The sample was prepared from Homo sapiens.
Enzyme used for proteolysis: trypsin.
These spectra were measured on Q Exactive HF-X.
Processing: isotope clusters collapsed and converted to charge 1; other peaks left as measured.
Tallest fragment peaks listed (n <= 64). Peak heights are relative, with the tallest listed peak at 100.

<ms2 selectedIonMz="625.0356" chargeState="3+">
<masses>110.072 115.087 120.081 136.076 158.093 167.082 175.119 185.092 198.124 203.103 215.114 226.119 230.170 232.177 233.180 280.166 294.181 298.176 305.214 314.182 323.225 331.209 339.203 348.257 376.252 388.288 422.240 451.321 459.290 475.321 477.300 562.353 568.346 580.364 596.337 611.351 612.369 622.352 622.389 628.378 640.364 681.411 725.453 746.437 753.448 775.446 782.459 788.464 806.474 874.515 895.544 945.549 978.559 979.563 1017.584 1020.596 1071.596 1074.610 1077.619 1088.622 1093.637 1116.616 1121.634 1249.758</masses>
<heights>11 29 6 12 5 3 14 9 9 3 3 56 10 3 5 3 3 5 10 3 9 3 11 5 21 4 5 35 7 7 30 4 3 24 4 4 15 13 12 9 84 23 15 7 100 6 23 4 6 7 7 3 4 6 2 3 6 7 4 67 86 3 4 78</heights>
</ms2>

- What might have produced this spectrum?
  [TMTpro]-ATYLPQLTTEK[TMTpro]
Match confidence: 0.99

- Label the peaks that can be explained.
  136.08 -> immonium Y | 185.09 -> int. TT-H2O | 198.12 -> int. PQ-CO | 203.10 -> int. TT | 226.12 -> int. PQ | 305.21 -> tag ion | 339.20 -> int. LPQ | 348.26 -> a1 | 376.25 -> b1 | 451.32 -> y1 | 459.29 -> b2-H2O | 477.30 -> b2 | 562.35 -> y2-H2O | 580.36 -> y2 | 612.37 -> a3 | 622.35 -> b3-H2O | 640.36 -> b3 | 681.41 -> y3 | 725.45 -> a4 | 753.45 -> b4 | 782.46 -> y4 | 895.54 -> y5 | 978.56 -> b6 | 1074.61 -> b7-NH3

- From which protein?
  Short/branched chain specific acyl-CoA dehydrogenase, mitochondrial (ACADSB, P45954), residues 160 to 170.